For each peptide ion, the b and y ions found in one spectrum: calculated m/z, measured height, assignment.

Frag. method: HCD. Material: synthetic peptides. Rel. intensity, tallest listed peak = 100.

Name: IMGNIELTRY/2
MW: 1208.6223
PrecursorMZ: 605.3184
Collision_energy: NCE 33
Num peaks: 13
182.081 25 y1
245.132 10 b2
302.153 4 b3
338.182 3 y2
416.196 7 b4
439.230 8 y3
529.280 2 b5
552.314 15 y4
681.357 40 y5
794.441 15 y6
908.484 8 y7
965.505 100 y8
1096.546 27 y9

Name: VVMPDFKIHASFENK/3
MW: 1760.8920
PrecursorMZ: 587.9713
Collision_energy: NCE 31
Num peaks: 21
147.113 10 y1
199.144 65 b2
261.156 17 y2
330.185 3 b3
390.198 3 y3
416.701 3 y7^2+
537.267 5 y4
542.264 2 b5
610.825 26 y10^2+
624.299 10 y5
668.338 14 y11^2+
695.336 16 y6
716.865 100 y12^2+
782.385 46 y13^2+
831.919 4 y14^2+
832.395 26 y7
945.479 11 y8
1073.574 4 y9
1220.642 2 y10
1335.669 2 y11
1432.722 2 y12

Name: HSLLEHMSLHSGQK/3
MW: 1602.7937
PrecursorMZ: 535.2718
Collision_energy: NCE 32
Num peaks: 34
147.113 36 y1
225.098 50 b2
275.171 8 y2
278.646 6 y5^2+
332.193 14 y3
338.182 20 b3
359.188 100 b6^2+
378.704 4 y7^2+
419.225 44 y4
424.708 16 b7^2+
444.224 16 y8^2+
451.266 16 b4
468.224 28 b8^2+
512.753 30 y9^2+
524.766 6 b9^2+
556.284 42 y5
577.275 10 y10^2+
580.309 92 b5
593.295 14 b10^2+
633.817 10 y11^2+
636.811 8 b11^2+
665.322 12 b12^2+
669.368 20 y6
690.359 26 y12^2+
717.368 22 b6
729.351 16 b13^2+
733.875 60 y13^2+
756.400 82 y7
848.408 4 b7
887.440 52 y8
935.440 4 b8
1024.499 12 y9
1048.524 8 b9
1153.542 4 y10